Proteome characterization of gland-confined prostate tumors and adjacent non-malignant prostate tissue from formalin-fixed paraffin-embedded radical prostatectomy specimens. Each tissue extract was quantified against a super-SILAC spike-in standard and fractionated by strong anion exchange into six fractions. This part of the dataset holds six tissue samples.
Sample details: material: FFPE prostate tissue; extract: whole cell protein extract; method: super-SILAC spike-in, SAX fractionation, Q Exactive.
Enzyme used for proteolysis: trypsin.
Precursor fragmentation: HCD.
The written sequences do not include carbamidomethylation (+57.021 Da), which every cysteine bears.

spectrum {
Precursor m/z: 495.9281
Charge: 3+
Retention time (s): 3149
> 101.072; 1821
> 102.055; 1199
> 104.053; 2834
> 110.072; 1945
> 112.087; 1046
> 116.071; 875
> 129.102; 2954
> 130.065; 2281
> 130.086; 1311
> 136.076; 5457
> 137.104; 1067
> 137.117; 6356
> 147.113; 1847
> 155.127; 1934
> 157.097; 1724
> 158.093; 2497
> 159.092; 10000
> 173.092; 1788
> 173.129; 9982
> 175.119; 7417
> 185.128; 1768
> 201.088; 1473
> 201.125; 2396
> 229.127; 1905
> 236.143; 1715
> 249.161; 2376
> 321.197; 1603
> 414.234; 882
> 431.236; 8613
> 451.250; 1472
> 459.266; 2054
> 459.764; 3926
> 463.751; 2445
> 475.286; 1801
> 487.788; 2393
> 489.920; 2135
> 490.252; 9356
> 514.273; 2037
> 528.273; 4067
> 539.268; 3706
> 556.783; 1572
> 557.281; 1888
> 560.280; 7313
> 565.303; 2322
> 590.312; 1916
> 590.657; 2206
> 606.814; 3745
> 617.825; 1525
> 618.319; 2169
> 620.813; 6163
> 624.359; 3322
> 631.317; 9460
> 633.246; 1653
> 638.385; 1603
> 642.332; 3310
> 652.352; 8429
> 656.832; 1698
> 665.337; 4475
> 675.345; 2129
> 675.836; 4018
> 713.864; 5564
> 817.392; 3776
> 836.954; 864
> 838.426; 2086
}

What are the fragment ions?
y1	175.119
y4	431.236
y5	560.280
y6	631.317
y7	817.392
y12^2+	665.337
b8^2+	463.751
b9^2+	528.273
b10^2+	556.783
b11^2+	620.813
y1-NH3	158.093
y2-NH3	229.127
b5-NH3	539.268
b6-NH3	652.352
b7-NH3	838.426
precursor-H2O^3+	489.920
precursor-NH3^3+	490.252
internal-AE-CO	173.092
internal-AE	201.088
immonium Q	101.072
immonium E	102.055
immonium R-NH3	112.087
immonium W	159.092
b10^2+ isotope	557.281

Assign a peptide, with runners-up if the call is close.
#1 RGREGLWAEGQAR | 99%

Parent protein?
Synemin (SYNM, O15061), residues 47 to 59.

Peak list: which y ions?
y1, y4, y5, y6, y7 and y12.

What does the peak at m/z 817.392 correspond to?
It is y7 at m/z 817.392: the last 7 residues (WAEGQAR), charge 1+.

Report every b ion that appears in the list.
b8, b9, b10 and b11.